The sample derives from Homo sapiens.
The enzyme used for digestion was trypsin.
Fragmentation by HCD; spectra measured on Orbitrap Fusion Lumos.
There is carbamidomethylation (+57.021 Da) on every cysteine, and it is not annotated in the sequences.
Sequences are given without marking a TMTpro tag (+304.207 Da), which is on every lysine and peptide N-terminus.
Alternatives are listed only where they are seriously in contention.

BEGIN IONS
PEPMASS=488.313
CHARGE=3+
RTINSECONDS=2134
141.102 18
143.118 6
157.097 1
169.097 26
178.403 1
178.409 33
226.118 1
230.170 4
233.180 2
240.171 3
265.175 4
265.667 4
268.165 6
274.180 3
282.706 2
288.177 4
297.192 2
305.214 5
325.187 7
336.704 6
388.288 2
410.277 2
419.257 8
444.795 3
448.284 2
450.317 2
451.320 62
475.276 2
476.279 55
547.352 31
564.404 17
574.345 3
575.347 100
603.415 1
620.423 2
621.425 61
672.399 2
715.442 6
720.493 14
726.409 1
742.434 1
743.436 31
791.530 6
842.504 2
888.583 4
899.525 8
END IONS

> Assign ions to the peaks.
internal PA-28 at 141.10, internal GV at 157.10, internal PA at 169.10, internal VPA at 268.17, y2^2 at 282.71, tag ion at 305.21, internal GVPA at 325.19, b1 at 419.26, y6^2 at 444.80, a2 at 448.28, y1 at 451.32, b2 at 476.28, a3 at 547.35, y2 at 564.40, b3 at 575.35, y3-18 at 603.42, y3 at 621.43, b4 at 672.40, a5 at 715.44, y4 at 720.49, b5-17 at 726.41, b5 at 743.44, y5 at 791.53, b6 at 842.50, y6 at 888.58, b7 at 899.53

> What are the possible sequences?
1. NGVPAVGLK [99%]